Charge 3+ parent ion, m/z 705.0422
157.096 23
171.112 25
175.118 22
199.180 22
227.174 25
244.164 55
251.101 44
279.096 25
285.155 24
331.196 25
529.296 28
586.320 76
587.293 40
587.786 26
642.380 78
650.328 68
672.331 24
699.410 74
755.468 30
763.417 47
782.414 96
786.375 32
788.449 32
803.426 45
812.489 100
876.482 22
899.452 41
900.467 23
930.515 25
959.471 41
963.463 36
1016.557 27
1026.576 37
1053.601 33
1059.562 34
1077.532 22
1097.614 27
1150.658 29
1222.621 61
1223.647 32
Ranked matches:
1) LNKEDWLPGPSLISLQM(+15.99)R: 0.90
PTMs: oxidation on M17
Molecular formula: C94H153N25O28S
Theoretical neutral mass: 2112.1038 Da
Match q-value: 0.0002
From protein: POLG (MEDL_34641, A0A8S3SLJ1)
Position in protein: 545-562
Observed mass: 2112.105 Da
Residues whose order the peaks leave open: L1-W6, P8-S11, S14-M17
Peak identities:
699.410  y_6-CH4SO
650.328  y_5
763.417  y_6
899.452  b_7
1053.601  y_10-CH4SO
786.375  b_6
1150.658  y_11-CH4SO
175.118  y_1
876.482  y_7

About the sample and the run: Origin (species): Mytilus edulis. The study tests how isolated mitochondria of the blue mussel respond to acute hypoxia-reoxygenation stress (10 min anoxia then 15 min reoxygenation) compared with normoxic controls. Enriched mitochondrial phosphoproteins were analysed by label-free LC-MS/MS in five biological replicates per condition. Conditions of this sample: material: digestive gland mitochondria; extract: phosphoprotein enrichment; treatment: normoxic control. For digestion, trypsin was used. The mass spectrometer used for acquisition was Q Exactive.